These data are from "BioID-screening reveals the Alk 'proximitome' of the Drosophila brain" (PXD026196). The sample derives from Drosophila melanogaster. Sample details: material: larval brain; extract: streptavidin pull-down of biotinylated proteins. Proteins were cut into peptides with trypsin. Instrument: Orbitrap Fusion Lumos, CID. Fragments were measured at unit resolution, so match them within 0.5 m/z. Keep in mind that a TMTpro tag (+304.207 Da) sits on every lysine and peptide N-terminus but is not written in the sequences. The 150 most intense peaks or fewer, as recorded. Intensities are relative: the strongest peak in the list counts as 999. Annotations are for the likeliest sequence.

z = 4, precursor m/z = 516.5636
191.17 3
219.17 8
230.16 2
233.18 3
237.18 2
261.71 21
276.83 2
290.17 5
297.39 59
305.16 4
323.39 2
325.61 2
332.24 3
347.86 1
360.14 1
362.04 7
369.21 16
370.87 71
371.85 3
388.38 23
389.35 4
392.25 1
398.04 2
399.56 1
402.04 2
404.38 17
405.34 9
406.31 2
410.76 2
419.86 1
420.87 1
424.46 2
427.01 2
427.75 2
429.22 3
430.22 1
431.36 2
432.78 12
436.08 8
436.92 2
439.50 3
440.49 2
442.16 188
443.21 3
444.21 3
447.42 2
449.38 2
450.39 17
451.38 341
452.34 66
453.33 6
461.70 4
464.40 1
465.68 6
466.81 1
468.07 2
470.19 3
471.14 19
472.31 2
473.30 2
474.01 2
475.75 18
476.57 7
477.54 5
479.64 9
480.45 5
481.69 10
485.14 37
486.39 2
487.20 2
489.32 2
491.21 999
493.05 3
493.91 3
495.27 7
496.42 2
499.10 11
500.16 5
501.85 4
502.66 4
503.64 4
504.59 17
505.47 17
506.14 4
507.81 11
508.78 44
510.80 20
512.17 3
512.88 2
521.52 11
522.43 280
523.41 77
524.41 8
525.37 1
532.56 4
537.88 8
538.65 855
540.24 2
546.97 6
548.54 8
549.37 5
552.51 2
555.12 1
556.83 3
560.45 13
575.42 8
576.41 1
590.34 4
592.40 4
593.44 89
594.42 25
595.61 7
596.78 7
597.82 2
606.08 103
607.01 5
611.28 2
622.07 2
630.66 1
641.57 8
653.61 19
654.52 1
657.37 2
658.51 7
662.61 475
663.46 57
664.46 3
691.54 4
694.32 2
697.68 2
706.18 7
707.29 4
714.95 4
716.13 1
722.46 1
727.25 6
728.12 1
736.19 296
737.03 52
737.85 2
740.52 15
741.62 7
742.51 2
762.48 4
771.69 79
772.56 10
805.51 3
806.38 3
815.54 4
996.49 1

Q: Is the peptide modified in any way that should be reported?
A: No, there is none to report.

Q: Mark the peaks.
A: 451.38 y1, 522.43 y2, 261.71 y2^2, 593.44 y3, 297.39 y3^2, 370.87 y4^2, 485.14 y6^2, 606.08 b6^2, 662.61 b7^2, 736.19 b8^2, 771.69 b9^2, 452.34 y1 isotope, 523.41 y2 isotope, 594.42 y3 isotope

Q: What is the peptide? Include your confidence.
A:
  KTGEADIFAAK	almost certain, 99%

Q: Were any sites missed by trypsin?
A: The peptide has 1, after K1.

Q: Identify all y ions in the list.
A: y1, y2, y3, y4 and y6.

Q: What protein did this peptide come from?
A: Large ribosomal subunit protein eL6 (RpL6, Q9V9W3), residues 197 to 207.